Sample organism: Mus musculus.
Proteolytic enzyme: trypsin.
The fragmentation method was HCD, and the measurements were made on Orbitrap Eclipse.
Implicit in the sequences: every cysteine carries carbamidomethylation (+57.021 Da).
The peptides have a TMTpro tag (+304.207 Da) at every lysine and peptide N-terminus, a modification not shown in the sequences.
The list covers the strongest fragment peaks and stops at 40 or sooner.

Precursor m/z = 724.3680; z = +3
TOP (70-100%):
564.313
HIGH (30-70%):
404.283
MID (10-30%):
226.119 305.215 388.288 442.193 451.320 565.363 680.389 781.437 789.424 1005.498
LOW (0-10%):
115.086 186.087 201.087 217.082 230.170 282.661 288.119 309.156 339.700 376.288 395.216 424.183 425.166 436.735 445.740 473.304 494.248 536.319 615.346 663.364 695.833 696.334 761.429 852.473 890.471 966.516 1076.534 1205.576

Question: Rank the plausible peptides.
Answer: VCPQTDAENATDNK
P(correct): 99%

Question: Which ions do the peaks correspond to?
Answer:
- int. NA, 186.087
- int. AE, 201.087
- int. TD, 217.082
- int. PQ, 226.119
- int. TDA, 288.119
- intact tag, 305.215
- a1, 376.288
- b1, 404.283
- int. PQTD, 442.193
- y1, 451.320
- a2, 536.319
- b2, 564.313
- y2, 565.363
- y3-NH3, 663.364
- y3, 680.389
- a4, 761.429
- y4, 781.437
- b4, 789.424
- y5, 852.473
- b5, 890.471
- y6, 966.516
- b6, 1005.498
- b7, 1076.534
- b8, 1205.576

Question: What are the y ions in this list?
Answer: y1, y2, y3, y4, y5 and y6.

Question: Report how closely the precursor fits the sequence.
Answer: Calculated m/z: 724.3680; error: 0.0 ppm.